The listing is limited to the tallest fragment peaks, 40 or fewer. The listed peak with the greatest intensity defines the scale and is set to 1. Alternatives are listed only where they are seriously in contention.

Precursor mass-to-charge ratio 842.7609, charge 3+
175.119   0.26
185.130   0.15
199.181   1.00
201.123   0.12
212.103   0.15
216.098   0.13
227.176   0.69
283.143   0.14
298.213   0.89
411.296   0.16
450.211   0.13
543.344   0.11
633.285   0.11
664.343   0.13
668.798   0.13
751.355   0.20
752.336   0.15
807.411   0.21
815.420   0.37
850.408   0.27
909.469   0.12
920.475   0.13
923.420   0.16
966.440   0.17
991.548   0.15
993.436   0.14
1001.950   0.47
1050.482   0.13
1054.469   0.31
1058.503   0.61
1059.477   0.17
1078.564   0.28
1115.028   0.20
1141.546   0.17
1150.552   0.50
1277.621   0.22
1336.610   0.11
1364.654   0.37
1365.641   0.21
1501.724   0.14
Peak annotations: y1 175.12, internal-IA 185.13, a2 199.18, b2 227.18, b3 298.21, b4 411.30, y4 450.21, y6 664.34, y14^2 751.36, y8 850.41, y18^2 966.44, y19-NH3^2 993.44, y19^2 1001.95, y20^2 1058.50, y21^2 1115.03, y22-H2O^2 1141.55, y22^2 1150.55, y12 1277.62, y13 1364.65, y14 1501.72
Best hit: LIALLAN(-17.03)GEFHSGEQLGETLGMSR
Probability correct: 70%
Close rivals: none of these - 30%
Neutral mass: 2525.261 Da

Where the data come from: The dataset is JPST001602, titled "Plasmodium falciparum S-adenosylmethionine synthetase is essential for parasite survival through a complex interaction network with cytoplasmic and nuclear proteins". Experimental condition: organism: Plasmodium falciparum; strain: NF54; extract: streptavidin pull-down of biotinylated proteins; method: nanoLC-MS/MS Orbitrap Exploris 480 DDA positive mode. The protease here was trypsin. Fragmented using HCD.